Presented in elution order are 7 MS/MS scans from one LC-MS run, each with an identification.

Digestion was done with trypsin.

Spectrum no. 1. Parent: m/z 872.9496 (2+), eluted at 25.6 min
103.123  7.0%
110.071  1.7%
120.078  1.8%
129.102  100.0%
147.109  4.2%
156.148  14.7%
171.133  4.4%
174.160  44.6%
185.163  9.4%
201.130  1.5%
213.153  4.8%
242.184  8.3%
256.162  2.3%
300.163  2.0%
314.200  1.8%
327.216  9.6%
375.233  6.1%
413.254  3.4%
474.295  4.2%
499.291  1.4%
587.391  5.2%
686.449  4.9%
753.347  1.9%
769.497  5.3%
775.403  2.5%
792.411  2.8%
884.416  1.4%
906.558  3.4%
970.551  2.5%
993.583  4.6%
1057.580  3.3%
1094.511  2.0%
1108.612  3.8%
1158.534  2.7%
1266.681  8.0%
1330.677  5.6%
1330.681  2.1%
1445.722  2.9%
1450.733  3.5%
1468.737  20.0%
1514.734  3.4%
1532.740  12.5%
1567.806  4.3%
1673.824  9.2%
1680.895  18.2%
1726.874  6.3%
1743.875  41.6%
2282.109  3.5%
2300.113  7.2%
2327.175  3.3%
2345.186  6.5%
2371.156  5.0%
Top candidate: LVSDGTDSHM[Oxidation]VLVSLR
Estimated probability: 90%
Peak annotations: y3 +SLR (375.233), y4 +V (474.295), y5 +L (587.391), y6 +V (686.449), y8 +HM[Oxidation] (970.551), y9 +S (1057.580), y12 +GTD (1330.677), y13 +D (1445.722), y14 +S (1532.740), y7-64 (769.497), y9-64 (993.583), y10-64 (1108.612), y12-64 (1266.681), y14-64 (1468.737), y14-18 (1514.734), y15-64 (1567.806), b11-64 (1094.511), a2 (185.163), imm(H) (110.071)

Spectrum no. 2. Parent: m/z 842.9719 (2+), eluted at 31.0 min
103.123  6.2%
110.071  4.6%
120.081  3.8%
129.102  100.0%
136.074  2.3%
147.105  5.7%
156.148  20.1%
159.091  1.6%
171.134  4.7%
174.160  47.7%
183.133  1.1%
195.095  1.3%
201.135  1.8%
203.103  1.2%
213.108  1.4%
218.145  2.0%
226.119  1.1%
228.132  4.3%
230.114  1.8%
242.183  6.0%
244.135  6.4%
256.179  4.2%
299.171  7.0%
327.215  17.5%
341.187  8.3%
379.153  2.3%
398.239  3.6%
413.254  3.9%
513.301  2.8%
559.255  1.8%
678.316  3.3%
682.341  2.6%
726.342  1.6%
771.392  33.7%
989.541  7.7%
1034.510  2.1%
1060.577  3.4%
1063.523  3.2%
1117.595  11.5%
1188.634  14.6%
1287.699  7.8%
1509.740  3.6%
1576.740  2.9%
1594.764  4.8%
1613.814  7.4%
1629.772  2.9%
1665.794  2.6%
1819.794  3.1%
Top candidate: LNAVVAGAGTGGTISGIAR
Estimated probability: 90%
Peak annotations: y11 (989.541), y12 +A (1060.577), y13 +G (1117.595), y14 +A (1188.634), y15 +V (1287.699), b2 +LN (228.132), b3 +A (299.171), b4 +V (398.239)

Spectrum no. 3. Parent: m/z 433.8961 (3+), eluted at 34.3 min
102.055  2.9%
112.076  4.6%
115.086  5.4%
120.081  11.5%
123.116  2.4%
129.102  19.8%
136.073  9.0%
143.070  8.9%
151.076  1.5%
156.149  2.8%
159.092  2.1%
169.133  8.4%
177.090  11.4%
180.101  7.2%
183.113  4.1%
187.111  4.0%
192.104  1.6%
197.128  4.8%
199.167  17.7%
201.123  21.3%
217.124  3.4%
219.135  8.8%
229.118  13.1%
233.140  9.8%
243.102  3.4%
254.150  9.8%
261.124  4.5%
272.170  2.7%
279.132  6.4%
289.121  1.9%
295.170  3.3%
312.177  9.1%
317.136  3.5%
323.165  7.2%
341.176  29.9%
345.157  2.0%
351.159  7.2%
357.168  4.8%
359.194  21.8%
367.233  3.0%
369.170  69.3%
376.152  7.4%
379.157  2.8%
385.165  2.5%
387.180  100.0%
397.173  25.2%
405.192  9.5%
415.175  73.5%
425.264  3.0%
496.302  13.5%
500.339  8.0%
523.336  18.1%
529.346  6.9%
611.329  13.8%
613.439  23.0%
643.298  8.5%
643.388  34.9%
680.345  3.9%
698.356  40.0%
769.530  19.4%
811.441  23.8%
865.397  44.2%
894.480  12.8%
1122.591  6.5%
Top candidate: IDIM[Oxidation]ISDALHR
Estimated probability: 99%
Peak annotations: y2 +HR (312.177), y3 +L (425.264), y4 +A (496.302), y5 +D (611.329), y6 +S (698.356), y7 +I (811.441), b2 +ID (229.118), y6-18 (680.345), y8-64 (894.480), y10-64 (1122.591), a2 (201.123)

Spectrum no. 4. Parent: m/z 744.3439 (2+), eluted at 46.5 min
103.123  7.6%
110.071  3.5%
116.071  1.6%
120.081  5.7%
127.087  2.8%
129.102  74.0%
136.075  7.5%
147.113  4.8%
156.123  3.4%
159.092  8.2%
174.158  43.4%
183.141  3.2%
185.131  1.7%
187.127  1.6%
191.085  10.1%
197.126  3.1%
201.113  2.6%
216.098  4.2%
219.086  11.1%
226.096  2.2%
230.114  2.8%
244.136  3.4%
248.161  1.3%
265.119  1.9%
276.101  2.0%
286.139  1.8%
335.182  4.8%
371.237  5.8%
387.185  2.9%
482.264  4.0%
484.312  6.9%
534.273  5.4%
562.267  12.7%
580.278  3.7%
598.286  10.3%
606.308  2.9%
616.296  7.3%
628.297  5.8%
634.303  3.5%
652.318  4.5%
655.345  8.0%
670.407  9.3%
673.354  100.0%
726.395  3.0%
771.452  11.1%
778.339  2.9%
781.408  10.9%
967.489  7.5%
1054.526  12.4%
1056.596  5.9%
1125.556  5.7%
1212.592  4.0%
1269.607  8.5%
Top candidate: M[Oxidation]AGSASWGELFSTK
Estimated probability: 99%
Peak annotations: y1 +K (147.113), y2 +T (248.161), y4 +FS (482.264), y7 +GEL (781.408), y8 +W (967.489), y9 +S (1054.526), y10 +A (1125.556), y11 +S (1212.592), y12 +G (1269.607), b3 +M[Oxidation]AG (276.101), y1-18 (129.102), y11-17^2 (598.286), a2 (191.085), imm(F) (120.081), imm(W) (159.092)

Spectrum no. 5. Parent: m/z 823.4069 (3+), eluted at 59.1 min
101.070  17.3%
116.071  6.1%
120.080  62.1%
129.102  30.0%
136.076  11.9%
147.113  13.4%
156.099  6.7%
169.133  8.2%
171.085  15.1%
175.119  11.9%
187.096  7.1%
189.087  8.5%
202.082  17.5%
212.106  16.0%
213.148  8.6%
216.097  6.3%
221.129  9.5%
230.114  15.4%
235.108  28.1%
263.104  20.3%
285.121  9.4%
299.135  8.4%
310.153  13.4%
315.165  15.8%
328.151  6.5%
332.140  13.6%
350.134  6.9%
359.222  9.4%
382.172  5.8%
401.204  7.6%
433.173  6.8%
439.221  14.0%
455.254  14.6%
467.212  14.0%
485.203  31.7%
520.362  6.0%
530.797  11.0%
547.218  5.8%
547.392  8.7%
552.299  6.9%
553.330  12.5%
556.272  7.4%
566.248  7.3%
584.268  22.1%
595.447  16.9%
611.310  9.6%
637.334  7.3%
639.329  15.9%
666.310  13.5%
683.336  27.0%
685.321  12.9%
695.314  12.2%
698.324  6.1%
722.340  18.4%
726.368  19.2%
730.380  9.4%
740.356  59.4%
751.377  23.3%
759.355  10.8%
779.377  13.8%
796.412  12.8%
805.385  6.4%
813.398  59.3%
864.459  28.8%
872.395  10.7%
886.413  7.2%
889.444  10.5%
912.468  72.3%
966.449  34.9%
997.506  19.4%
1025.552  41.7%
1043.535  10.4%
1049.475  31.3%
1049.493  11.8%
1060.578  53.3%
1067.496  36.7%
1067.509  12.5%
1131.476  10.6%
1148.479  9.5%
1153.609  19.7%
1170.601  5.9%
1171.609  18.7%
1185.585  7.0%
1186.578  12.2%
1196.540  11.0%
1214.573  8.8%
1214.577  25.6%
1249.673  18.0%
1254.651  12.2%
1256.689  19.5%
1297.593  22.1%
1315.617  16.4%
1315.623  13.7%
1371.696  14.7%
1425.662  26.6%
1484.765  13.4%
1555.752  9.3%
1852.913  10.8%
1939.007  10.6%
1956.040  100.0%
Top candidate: EDRPIEPETFTQLVSSSLYEK
Estimated probability: 90%
Peak annotations: y1 +K (147.113), y3 +YE (439.221), y4 +L (552.299), y5 +S (639.329), y6 +S (726.368), y7 +S (813.398), y8 +V (912.468), y9 +L (1025.552), y10 +Q (1153.609), y11 +T (1254.651), b5 (611.310), b6 +E (740.356), b8 +PE (966.449), b9 +T (1067.496), b10 +F (1214.573), b11 +T (1315.617), b12^2 +Q (722.340), y1-18 (129.102), y13-18 (1484.765), b9-18 (1049.493), b10-18 (1196.540), b11-18 (1297.593), b12-18 (1425.662), a10 (1186.578), internal-PET (328.151), imm(Q) (101.070), imm(F) (120.080), imm(Y) (136.076)

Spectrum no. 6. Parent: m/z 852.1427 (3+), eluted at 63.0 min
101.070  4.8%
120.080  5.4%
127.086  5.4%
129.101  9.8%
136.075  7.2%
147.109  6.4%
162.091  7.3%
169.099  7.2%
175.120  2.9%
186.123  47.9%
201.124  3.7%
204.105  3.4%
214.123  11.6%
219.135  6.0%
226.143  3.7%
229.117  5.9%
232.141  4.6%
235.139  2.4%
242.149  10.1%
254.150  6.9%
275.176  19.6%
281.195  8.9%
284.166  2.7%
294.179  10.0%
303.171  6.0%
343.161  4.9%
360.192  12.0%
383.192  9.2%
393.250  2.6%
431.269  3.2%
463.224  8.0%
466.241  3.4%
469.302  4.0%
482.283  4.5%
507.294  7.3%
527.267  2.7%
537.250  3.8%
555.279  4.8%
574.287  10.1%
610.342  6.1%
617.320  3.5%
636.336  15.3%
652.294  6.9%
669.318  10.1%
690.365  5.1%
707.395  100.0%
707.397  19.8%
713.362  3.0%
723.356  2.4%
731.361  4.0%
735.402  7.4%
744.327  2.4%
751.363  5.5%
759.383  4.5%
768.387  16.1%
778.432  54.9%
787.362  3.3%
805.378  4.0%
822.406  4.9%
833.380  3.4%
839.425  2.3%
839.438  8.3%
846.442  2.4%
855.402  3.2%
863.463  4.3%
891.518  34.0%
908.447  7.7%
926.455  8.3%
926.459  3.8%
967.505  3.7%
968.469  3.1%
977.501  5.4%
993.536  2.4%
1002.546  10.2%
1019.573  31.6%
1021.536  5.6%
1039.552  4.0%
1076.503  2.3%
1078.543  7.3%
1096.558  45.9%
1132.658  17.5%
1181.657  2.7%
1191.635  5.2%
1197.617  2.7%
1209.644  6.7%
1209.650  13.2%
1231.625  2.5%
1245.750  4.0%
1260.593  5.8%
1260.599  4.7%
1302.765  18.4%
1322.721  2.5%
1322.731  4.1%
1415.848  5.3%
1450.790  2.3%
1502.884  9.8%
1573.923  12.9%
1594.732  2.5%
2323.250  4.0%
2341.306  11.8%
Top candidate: NVPGVETANVASLGLLQLAPGAHLGR
Estimated probability: 99%
Peak annotations: y1 +R (175.120), y2 +G (232.141), y4 +HL (482.283), y6 +GA (610.342), y7 +P (707.395), y8 +A (778.432), y9 +L (891.518), y10 +Q (1019.573), y11 +L (1132.658), y12 +L (1245.750), y13 +G (1302.765), y14 +L (1415.848), y15 +S (1502.884), y16 +A (1573.923), y24 (2341.306), b2 +NV (214.123), b8 (768.387), b24 (2323.250), y7-17 (690.365), y10-17 (1002.546), b8-17 (751.363), b25-18^2 (1181.657), a2 (186.123), internal-AP (169.099), internal-SL (201.124), internal-VE (229.117), internal-LQ (242.149), internal-VPG (254.150), internal-PGVE (383.192), internal-PGVETA (555.279), imm(Q) (101.070)

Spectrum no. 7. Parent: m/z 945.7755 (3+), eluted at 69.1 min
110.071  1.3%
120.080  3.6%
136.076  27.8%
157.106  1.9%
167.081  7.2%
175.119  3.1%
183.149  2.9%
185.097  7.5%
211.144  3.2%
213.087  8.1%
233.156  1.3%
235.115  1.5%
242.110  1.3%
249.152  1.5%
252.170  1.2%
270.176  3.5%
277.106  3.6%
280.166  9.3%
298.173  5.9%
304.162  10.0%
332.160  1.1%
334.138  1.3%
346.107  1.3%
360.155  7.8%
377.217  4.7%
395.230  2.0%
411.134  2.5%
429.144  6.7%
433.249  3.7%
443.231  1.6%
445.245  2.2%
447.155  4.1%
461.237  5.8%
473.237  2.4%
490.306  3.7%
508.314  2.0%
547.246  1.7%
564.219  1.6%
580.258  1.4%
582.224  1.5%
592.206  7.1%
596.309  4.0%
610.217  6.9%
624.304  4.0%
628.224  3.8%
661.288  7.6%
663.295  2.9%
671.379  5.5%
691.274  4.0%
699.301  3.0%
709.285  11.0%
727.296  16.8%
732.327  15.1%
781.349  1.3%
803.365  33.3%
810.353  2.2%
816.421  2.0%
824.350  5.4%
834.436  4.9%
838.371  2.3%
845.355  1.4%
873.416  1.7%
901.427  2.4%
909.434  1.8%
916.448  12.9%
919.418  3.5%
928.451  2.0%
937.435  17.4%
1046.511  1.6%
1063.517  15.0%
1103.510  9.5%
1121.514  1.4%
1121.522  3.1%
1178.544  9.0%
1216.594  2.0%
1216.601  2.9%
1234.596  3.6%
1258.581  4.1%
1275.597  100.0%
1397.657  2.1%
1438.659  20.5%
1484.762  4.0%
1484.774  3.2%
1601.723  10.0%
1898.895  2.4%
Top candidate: EM[Oxidation]STYVPLPSIYYPDFIAANQDER
Estimated probability: 99%
Peak annotations: y1 +R (175.119), y2 +E (304.162), y4 +QD (547.246), y5 +N (661.288), y6 +A (732.327), y7 +A (803.365), y8 +I (916.448), y9 +F (1063.517), y10 +D (1178.544), y11 +P (1275.597), y12 +Y (1438.659), y13 +Y (1601.723), y15^2 +SI (901.427), y16 +P (1898.895), b5 (628.224), b6 +V (727.296), b7 +P (824.350), b8 +L (937.435), b10 +PS (1121.522), b11 +I (1234.596), b12 +Y (1397.657), y11-17 (1258.581), y18-17^2 (1046.511), b2-64 (213.087), b3-18 (346.107), b4-18 (447.155), b5-18 (610.217), b6-64 (663.295), b6-18 (709.285), b8-18 (919.418), b10-18 (1103.510), b11-18 (1216.594), a6 (699.301), a8 (909.434), internal-PL-28 (183.149), internal-PL (211.144), internal-PDF (360.155), internal-PLPS (395.230), internal-TYVP (461.237), internal-PDFI (473.237), internal-PLPSI (508.314), internal-PSIYY (624.304), internal-PLPSIY (671.379), imm(F) (120.080), imm(Y) (136.076)